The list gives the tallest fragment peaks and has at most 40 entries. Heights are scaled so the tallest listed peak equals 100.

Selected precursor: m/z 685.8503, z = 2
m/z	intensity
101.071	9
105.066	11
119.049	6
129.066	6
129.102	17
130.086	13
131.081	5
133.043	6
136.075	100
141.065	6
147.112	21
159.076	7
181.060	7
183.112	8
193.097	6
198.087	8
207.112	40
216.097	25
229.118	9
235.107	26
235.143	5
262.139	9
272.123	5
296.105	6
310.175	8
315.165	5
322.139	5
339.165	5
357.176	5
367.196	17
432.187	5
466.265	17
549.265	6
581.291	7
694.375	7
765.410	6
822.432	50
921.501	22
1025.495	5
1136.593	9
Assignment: YASQVGALDVGYK, probability 99%
Molecular formula: C62H95N15O20
Calculated mass: 1369.6878 Da
Precursor error: -1.3 ppm
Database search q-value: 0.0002
Protein: NADH-ubiquinone oxidoreductase 75 kDa subunit, mitochondrial (Bma-nuo-5, A0A0K0JNQ8)
Protein positions: 534-546
Taxon: Brugia malayi
Neutral mass: 1369.686 Da
Fragment matches: 147.112 (y1); 310.175 (y2); 367.196 (y3); 466.265 (y4); 581.291 (y5); 694.375 (y6); 765.410 (y7); 822.432 (y8); 921.501 (y9); 1136.593 (y11); 235.107 (b2); 322.139 (b3); 549.265 (b5); 129.102 (y1-H2O); 130.086 (y1-NH3); 432.187 (b4-H2O); 207.112 (a2); 129.066 (internal GA); 131.081 (internal AS-CO); 141.065 (internal AS-H2O); 159.076 (internal AS); 198.087 (internal SQ-H2O); 216.097 (internal SQ); 229.118 (internal LD); 272.123 (internal DVG); 315.165 (internal SQV); 357.176 (internal GALD); 101.071 (Imm-Q); 136.075 (Imm-Y)

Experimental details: Organism of origin: Brugia malayi. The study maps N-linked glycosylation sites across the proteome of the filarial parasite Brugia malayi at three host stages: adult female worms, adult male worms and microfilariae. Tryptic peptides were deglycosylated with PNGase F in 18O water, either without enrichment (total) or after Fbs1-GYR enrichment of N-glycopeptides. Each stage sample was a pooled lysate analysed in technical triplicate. The sample: material: microfilariae; time: microfilariae; treatment: PNGase F deglycosylation in 18O water; extract: total tryptic peptides (no enrichment). The proteins had been digested by trypsin. For these measurements the instrument was Q Exactive and fragmentation was done by HCD.